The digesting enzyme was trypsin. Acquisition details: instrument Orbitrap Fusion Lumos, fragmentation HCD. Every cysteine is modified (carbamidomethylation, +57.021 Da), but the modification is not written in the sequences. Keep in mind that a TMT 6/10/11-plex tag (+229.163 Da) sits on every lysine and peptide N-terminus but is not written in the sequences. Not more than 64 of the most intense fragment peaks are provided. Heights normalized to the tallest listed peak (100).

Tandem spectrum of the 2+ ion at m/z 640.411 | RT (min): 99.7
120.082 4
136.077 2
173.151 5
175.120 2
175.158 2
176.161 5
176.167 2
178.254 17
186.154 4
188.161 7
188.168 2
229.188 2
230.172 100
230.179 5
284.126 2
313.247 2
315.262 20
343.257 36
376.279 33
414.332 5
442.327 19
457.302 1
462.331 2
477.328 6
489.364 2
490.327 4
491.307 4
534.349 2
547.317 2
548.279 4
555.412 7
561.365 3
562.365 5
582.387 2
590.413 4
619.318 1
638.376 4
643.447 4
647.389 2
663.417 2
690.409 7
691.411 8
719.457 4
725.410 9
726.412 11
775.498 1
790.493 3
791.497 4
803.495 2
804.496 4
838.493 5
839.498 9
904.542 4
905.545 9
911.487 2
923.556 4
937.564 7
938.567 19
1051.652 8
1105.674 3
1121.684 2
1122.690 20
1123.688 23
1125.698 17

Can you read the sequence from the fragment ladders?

Precursor m/z 640.411 at 2+ works out to 1278.807 Da neutral mass.

y series, read from the C-terminus, beginning at water plus a proton (19.018):
y1 376.279: +357.261 = K(+229.16)
y2 477.328: +101.049 = T
y3 590.413: +113.085 = L/I
y4 719.457: +129.044 = E
y5 790.493: +71.036 = A
y6 937.564: +147.071 = F
Final y -> MH+: 342.25 = L/I with the terminal +229.16

Starting from a proton (1.007), the b series reads from the N-terminus:
b1 343.257: +342.250 = L/I with the terminal +229.16
b2 490.327: +147.070 = F
b3 561.365: +71.038 = A
b4 690.409: +129.044 = E
b5 803.495: +113.086 = L/I
b6 904.542: +101.047 = T
Remainder from the last b ion to MH+ minus water: 357.26 = K(+229.16)

The peptide comes out as LFAELTK, calculated mass 1278.795 Da. The mass differences alone cannot distinguish L from I.

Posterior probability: 0.99
Peak identities: 120.082 F immonium, 230.172 whole tag, 315.262 a1, 343.257 b1, 376.279 y1, 462.331 a2, 477.328 y2, 490.327 b2, 561.365 b3, 590.413 y3, 690.409 b4, 719.457 y4, 775.498 a5, 790.493 y5, 803.495 b5, 904.542 b6, 937.564 y6